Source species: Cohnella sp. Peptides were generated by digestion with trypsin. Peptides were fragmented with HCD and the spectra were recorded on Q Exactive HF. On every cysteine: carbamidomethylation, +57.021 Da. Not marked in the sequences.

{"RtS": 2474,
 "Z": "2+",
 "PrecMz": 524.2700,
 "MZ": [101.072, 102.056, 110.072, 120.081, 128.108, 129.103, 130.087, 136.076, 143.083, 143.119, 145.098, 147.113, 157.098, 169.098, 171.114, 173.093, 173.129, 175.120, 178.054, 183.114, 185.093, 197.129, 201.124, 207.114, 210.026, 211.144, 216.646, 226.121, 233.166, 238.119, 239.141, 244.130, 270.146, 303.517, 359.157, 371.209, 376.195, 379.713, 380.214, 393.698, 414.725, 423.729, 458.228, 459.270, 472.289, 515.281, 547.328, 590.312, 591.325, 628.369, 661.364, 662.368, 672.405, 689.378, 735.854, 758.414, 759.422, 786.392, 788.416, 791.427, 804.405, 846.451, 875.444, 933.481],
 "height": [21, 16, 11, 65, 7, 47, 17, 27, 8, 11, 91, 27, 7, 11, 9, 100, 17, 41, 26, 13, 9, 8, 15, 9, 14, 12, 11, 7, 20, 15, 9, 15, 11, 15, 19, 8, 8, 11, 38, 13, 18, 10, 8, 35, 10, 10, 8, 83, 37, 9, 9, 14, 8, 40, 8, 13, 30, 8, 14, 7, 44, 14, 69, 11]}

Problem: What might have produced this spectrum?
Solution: TAADVMGNLR, probability 99%

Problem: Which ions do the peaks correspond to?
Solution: internal AA (143.083) | a_2 (145.098) | b_2 (173.093) | y_1 (175.120) | b_3-H2O (226.121) | b_3 (244.130) | b_4 (359.157) | y_7-H2O(2+) (393.698) | b_5 (458.228) | y_4 (459.270) | y_5 (590.312) | y_6 (689.378) | y_7-H2O (786.392) | y_7 (804.405) | y_8 (875.444)

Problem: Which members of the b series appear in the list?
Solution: b2, b3, b4 and b5.

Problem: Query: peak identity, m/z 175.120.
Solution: What appears at m/z 175.120 is y_1, namely the last residue (R), charge 1+.

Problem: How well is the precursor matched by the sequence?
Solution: m/z (calc) = 524.2662; error = +7.2 ppm.